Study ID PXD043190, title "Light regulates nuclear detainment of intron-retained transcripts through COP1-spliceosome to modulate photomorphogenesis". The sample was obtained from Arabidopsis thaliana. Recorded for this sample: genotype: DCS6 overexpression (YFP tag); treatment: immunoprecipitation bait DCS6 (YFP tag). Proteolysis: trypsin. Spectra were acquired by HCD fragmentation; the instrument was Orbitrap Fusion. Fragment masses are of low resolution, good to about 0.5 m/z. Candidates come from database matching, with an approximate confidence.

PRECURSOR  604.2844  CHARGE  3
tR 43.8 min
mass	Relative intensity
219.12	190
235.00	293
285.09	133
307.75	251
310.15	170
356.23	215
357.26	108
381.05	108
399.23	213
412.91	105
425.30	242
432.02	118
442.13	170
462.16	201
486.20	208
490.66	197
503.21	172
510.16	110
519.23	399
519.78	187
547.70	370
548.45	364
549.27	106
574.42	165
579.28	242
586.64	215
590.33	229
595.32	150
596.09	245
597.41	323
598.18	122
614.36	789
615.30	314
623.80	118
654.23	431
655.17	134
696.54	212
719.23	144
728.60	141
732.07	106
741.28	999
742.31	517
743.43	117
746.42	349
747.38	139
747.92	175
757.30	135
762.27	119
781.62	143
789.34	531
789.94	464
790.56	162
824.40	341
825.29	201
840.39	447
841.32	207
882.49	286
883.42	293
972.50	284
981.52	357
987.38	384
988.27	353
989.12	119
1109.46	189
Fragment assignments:
310.15: y2 +YK
425.30: y3 +D
597.41: y5 +GD
654.23: y6 +G
741.28: y7 +S
840.39: y8 +V
987.38: y9 +F
285.09: b2 +FH
399.23: b3 +N
614.36: b5 +SQ
307.75: b5^2
356.23: b6^2 +P
824.40: b7 +L
412.91: b7^2
486.20: b4 or b8^2
579.28: b10^2 or y5-H2O
615.30: b5 13C
655.17: y6 13C
742.31: y7 13C
825.29: b7 13C
841.32: y8 13C
Candidate: FHNSQPLFVSGGDDYK [confident]
PTMs: none
Intensity explained: 43%
Bonds covered: 11 of 15
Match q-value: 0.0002
Measured neutral mass: 1809.831 Da
Order not fixed by the main ion series: F1-H2, S4-Q5, G12-D13, Y15-K16